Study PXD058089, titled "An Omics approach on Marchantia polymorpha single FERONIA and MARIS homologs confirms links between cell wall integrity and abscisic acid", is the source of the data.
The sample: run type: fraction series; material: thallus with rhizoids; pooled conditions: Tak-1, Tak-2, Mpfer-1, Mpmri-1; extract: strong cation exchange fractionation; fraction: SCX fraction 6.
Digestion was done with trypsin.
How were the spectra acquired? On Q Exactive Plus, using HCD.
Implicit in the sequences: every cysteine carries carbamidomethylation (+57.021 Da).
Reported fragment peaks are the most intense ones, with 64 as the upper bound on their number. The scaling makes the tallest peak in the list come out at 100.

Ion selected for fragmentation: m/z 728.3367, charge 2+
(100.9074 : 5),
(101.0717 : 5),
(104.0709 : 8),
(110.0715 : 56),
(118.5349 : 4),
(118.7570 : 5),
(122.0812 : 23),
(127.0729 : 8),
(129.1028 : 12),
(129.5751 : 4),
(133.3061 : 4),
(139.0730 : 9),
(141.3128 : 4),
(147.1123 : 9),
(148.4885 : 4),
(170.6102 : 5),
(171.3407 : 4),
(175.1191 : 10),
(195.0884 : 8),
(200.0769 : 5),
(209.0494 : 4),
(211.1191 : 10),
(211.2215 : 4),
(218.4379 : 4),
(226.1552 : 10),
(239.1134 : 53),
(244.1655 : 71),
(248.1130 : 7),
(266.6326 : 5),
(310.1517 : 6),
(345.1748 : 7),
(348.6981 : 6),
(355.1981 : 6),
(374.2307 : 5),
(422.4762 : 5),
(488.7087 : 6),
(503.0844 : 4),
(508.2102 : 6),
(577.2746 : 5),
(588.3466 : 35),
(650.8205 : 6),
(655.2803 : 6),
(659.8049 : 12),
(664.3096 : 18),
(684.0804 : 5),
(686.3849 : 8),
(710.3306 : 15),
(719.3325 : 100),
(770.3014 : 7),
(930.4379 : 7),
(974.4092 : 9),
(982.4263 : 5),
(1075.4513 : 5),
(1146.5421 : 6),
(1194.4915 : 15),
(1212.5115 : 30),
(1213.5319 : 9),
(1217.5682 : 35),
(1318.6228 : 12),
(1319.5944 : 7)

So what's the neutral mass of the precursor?
Mass (neutral) 1454.659 Da, computed as (m/z − 1.00728) × 2.

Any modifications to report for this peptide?
None.

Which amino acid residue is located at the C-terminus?
Lysine, i.e. K.

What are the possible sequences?
HTATDEDKNAEPK (confidence 99%)

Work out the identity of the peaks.
m/z 719.3325: precursor-18^2
m/z 244.1655: y2
m/z 110.0715: Imm-H
m/z 239.1134: b2
m/z 1217.5682: y11
m/z 1212.5115: b11
m/z 1194.4915: b11-18
m/z 129.1028: y1-18
m/z 659.8049: y12^2
m/z 1318.6228: y12
m/z 226.1552: y2-18
m/z 211.1191: a2
m/z 147.1123: y1
m/z 686.3849: y6
m/z 770.3014: b7
m/z 930.4379: y8
m/z 1146.5421: y10
m/z 508.2102: b5-18
m/z 310.1517: b3
m/z 655.2803: b6
m/z 355.1981: y3-18

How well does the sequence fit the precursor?
Theoretical m/z 728.3392; mass error -3.4 ppm.

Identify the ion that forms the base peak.
The ion at m/z 719.3325 is precursor-18^2, corresponding to the whole peptide after loss of water.

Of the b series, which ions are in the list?
b2, b3, b6, b7 and b11.